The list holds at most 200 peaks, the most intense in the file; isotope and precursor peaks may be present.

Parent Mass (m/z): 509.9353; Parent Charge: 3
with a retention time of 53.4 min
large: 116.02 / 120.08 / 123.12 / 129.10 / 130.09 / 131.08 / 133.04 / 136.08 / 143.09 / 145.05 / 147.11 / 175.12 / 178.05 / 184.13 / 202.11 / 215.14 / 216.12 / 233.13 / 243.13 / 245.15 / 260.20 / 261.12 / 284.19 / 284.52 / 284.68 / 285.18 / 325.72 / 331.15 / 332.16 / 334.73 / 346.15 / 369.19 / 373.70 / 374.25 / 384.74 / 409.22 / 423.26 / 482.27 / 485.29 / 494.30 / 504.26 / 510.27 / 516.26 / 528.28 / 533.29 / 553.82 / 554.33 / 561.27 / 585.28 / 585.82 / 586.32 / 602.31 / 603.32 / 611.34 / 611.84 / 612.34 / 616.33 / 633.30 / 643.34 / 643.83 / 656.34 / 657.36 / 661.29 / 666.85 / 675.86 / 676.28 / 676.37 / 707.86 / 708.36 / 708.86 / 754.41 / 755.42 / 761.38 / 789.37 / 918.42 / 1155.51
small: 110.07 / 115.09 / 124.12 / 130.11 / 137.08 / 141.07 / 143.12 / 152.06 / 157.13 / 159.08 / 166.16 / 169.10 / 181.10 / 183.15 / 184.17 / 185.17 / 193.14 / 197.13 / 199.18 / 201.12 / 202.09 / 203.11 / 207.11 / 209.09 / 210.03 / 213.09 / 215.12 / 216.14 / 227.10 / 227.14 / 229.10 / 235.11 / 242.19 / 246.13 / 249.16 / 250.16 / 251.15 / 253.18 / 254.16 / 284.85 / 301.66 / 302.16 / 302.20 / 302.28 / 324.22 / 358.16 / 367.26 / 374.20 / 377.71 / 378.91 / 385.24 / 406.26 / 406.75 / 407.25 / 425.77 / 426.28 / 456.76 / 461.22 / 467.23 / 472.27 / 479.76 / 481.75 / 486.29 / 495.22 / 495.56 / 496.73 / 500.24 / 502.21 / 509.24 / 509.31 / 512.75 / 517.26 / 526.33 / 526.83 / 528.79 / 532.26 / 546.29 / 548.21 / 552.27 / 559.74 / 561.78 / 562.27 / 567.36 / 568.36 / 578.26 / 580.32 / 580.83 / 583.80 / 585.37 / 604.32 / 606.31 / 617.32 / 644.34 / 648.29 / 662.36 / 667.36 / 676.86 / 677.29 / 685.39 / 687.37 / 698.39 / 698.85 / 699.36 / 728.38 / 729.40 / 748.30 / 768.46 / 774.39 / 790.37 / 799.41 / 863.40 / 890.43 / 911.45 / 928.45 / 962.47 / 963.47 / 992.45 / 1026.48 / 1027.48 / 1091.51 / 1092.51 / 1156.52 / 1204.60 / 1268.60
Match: LEDM[+15.9949]RIPYAYLK
Chance of being right: 99%
Molecular formula: C70H110N16O20S; Calculated monoisotopic mass: 1526.7803 Da; Bond coverage: 10 of 11; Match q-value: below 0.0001; Source protein: Ribulose bisphosphate carboxylase large chain (rbcL, P24313); Position in protein: 139-150; Protein's organism: Ectocarpus siliculosus; Neutral mass: 1526.784 Da; Order taken from the database: M4-R5
Assignments:
129.10 → y1-H2O
130.09 → y1-NH3
130.11 → y1-H2O iso1
136.08 → immonium Y
137.08 → immonium Y iso1
147.11 → y1
215.14 → a2
216.14 → a2 iso1
242.19 → y2-H2O
243.13 → b2
260.20 → y2
331.15 → b5²⁺
332.16 → internal PYA
358.16 → b3
377.71 → y6²⁺
423.26 → y3
494.30 → y4
495.22 → internal PYAY
504.26 → p-NH3³⁺
532.26 → internal DM[+15.9949]RI
548.21 → internal EDM[+15.9949]R
553.82 → y9-CH4SO²⁺
554.33 → y9-CH4SO²⁺ iso1
585.82 → y9²⁺
586.32 → y9²⁺ iso1
611.34 → y10-CH4SO²⁺
611.84 → y10-CH4SO²⁺ iso1
612.34 → y10-CH4SO²⁺ iso2
633.30 → a5
643.34 → y10²⁺
643.83 → y10²⁺ iso1
644.34 → y10²⁺ iso2
657.36 → y5
661.29 → b5
675.86 → y11-CH4SO²⁺
698.85 → y11-H2O²⁺
707.86 → y11²⁺
708.36 → y11²⁺ iso1
708.86 → y11²⁺ iso2
754.41 → y6
755.42 → y6 iso1
774.39 → b6
1204.60 → b10-CH4SO
1268.60 → b10

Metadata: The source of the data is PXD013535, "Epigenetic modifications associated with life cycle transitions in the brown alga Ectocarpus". The material is from Ectocarpus siliculosus. Recorded for this sample: strain: Ec32; material: histones from isolated nuclei; extract: acid-extracted histones, SDS-PAGE gel band, protease digest. Digestion: trypsin. Data were collected with HCD fragmentation on Q Exactive HF-X.